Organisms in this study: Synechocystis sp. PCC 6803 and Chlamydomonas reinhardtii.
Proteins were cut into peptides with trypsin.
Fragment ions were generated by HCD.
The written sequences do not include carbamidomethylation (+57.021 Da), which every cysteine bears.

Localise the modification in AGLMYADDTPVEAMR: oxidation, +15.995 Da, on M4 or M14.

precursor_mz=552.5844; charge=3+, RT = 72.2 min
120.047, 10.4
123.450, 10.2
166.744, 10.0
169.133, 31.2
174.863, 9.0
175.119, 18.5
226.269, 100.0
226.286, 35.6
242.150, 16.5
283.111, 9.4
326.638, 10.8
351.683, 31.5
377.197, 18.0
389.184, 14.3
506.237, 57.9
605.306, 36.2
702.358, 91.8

M4 carries the modification: AGLM[+15.9949]YADDTPVEAMR. There is a fit between y4 at 506.237, y5 at 605.306 and y6 at 702.358 and M4, and none between y4 at 506.237, y5 at 605.306 and y6 at 702.358 and M14.

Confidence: almost certain
Peak annotations: 175.119 -> y1, 242.150 -> b3, 351.683 -> y6^2+, 377.197 -> y3, 389.184 -> b4, 506.237 -> y4, 605.306 -> y5, 702.358 -> y6